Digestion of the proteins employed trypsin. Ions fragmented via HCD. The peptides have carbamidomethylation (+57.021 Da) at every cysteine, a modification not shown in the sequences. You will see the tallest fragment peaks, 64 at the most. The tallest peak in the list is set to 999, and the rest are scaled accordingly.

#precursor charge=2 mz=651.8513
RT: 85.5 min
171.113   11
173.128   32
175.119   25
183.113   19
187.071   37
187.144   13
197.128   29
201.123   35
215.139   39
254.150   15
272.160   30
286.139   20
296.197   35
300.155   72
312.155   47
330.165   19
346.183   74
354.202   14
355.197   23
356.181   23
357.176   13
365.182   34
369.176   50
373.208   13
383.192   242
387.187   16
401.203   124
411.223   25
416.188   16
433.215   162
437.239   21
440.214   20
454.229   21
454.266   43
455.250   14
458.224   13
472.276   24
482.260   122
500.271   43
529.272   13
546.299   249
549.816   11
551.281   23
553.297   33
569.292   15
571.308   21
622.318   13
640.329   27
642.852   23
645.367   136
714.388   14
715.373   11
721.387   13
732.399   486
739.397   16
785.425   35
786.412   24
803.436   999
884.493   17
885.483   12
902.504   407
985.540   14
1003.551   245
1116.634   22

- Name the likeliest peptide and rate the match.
  ADLTVASVLSGNR [probable]

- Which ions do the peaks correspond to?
  171.113 int. VA, 173.128 int. TV-CO, 175.119 y1, 183.113 int. TV-H2O, 187.071 b2, 187.144 int. LT-CO, 197.128 int. LT-H2O, 201.123 int. TV, 215.139 int. LT, 272.160 a3, 300.155 b3, 312.155 int. DLT-H2O, 330.165 int. DLT, 346.183 y3, 373.208 a4, 383.192 b4-H2O, 401.203 b4, 416.188 y4-NH3, 433.215 y4, 472.276 a5, 482.260 b5-H2O, 500.271 b5, 529.272 y5-NH3, 546.299 y5, 549.816 y11-H2O(2+), 553.297 b6-H2O, 571.308 b6, 640.329 b7-H2O, 642.852 prec-H2O(2+), 645.367 y6, 714.388 y7-H2O, 715.373 y7-NH3, 732.399 y7, 739.397 b8-H2O, 785.425 y8-H2O, 786.412 y8-NH3, 803.436 y8, 884.493 y9-H2O, 885.483 y9-NH3, 902.504 y9, 985.540 y10-H2O, 1003.551 y10, 1116.634 y11

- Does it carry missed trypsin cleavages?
  No, none.

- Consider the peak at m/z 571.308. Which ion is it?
  m/z 571.308 = b6; the first 6 residues (ADLTVA), charge 1+.

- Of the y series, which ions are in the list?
  y1, y3, y4, y5, y6, y7, y8, y9, y10 and y11.

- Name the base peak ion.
  The peak at m/z 803.436 is assigned to y8, which represents the last 8 residues (ASVLSGNR), charge 1+.